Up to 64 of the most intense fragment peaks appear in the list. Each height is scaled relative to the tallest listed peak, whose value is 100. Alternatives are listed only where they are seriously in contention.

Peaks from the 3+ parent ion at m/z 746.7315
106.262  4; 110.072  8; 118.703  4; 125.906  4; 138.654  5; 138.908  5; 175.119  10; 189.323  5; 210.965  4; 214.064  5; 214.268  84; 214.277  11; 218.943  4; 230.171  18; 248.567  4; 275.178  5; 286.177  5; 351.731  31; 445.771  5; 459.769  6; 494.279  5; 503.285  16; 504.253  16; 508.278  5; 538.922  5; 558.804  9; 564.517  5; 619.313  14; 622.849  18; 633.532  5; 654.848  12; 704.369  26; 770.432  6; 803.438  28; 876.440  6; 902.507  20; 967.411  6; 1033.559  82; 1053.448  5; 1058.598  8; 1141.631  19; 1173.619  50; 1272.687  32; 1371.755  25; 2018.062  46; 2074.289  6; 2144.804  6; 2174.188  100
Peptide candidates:
1. (tmt)-K(tmt)DSEDM(ox)GVVVSLGTGNR | 0.99
Modified residues: a TMT 6/10/11-plex tag on the N-terminus, a TMT 6/10/11-plex tag on K1 and oxidation on M6; Precursor error: -0.0 ppm; Intensity explained: 49%; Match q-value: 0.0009; Protein: Double-stranded RNA-specific adenosine deaminase (ADAR, P55265); Position in protein: 876-892; Measured neutral mass: 2237.173 Da
What each peak is: 1033.559 is b5+; 1173.619 is b7-CH4SO+; 1272.687 is b8-CH4SO+; 351.731 is b2++; 803.438 is y8+; 704.369 is y7+; 1371.755 is b9-CH4SO+; 902.507 is y9+; 1141.631 is y12-CH4SO+; 230.171 is tag ion; 504.253 is y5+; 619.313 is b7++; 175.119 is y1+; 1058.598 is y11+; 459.769 is b4++; 286.177 is int. VVS; 508.278 is b5-H2O++

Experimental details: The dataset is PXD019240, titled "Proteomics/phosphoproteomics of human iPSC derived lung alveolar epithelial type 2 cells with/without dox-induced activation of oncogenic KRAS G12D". The sample was prepared from Homo sapiens. Conditions of this sample: strain: iPSC line with NKX2-1 GFP and SFTPC tdTomato reporters; material: iPSC-derived alveolar epithelial type 2 cells; genotype: doxycycline-inducible KRAS G12D in AAVS1; extract: whole proteome; tmt mix: doxycycline vs vehicle. Enzyme: trypsin. The spectra were recorded on Q Exactive HF-X. These are deconvoluted peaks, so an ion of higher charge, the precursor included, can appear at its 1+ m/z.